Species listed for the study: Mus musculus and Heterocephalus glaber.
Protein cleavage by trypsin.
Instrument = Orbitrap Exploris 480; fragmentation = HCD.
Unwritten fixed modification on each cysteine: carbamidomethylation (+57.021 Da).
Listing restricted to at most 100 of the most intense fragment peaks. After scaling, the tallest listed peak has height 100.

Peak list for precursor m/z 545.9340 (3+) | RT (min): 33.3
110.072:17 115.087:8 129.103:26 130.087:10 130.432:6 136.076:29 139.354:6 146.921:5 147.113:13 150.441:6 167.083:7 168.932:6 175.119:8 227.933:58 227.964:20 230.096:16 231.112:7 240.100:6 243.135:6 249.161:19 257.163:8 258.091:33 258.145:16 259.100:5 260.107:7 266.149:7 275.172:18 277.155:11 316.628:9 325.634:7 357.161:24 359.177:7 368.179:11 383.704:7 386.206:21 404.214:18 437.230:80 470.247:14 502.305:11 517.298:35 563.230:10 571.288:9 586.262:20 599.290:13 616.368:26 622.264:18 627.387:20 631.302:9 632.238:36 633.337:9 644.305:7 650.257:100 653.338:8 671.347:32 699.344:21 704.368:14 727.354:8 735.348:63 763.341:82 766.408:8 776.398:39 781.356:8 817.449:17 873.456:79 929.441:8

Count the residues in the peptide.
14 residues long.

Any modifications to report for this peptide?
Yes. To report: oxidation on M1.

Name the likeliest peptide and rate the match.
M[+15.9949]DRGSSLPCVLEQK
ID confidence: almost certain

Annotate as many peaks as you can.
650.26 b6+; 763.34 b7+; 437.23 y7++; 873.46 y7+; 735.35 a7+; 776.40 y6+; 517.30 y4+; 258.09 int. PC; 616.37 y5+; 129.10 y1-H2O+; 357.16 int. PCV; 699.34 b7-CH4SO+; 386.21 y3-H2O+; 586.26 b6-CH4SO+; 275.17 y2+; 404.21 y3+; 622.26 a6+; 230.10 int. PC-CO; 258.15 y2-NH3+; 470.25 int. LPCV; 599.29 int. PCVLE; 147.11 y1+; 130.09 y1-NH3+; 563.23 b5+; 316.63 b6-H2O++; 257.16 y2-H2O+; 325.63 b6++; 260.11 int. CV; 243.14 int. LE

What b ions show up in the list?
b5, b6 and b7.

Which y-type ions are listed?
y1, y2, y3, y4, y5, y6 and y7.

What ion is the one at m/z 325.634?
You are looking at b6++ at m/z 325.634, which corresponds to the first 6 residues (MDRGSS), charge 2+.

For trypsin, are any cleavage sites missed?
The peptide has 1, after R3.